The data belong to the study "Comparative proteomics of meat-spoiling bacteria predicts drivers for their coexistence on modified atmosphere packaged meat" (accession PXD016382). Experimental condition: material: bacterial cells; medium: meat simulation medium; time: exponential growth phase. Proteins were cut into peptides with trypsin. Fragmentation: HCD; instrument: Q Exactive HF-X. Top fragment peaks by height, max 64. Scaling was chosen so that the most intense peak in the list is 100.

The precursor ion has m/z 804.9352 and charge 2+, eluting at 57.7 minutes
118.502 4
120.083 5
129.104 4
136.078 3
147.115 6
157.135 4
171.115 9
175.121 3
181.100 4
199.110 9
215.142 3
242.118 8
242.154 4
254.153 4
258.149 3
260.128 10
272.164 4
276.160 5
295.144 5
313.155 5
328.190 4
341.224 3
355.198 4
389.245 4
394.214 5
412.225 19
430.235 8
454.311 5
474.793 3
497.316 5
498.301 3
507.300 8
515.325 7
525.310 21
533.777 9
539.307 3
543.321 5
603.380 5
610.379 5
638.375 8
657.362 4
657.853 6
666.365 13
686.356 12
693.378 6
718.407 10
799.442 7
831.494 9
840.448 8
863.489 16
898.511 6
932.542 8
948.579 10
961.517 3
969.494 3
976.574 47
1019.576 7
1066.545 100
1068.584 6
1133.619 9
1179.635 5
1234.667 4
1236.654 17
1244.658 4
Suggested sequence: TGTLGLPEFGTNFVR, probability 99%
Modified residues: none | Precursor mass error: +15.6 ppm | Cleavages seen: 8 of 14 | Precursor neutral mass: 1607.856 Da
Fragment ions: 1066.545 -> y9 | 525.310 -> b6-H2O | 412.225 -> b5-H2O | 1236.654 -> y11 | 666.365 -> y12-H2O++ | 260.128 -> b3 | 171.115 -> internal-LG | 533.777 -> y9++ | 242.118 -> b3-H2O | 840.448 -> y7 | 430.235 -> b5 | 515.325 -> a6 | 693.378 -> y6 | 120.083 -> Imm-F | 1179.635 -> y10 | 543.321 -> b6 | 272.164 -> internal-GTL | 254.153 -> internal-GTL-H2O | 969.494 -> y8 | 215.142 -> internal-TL | 175.121 -> y1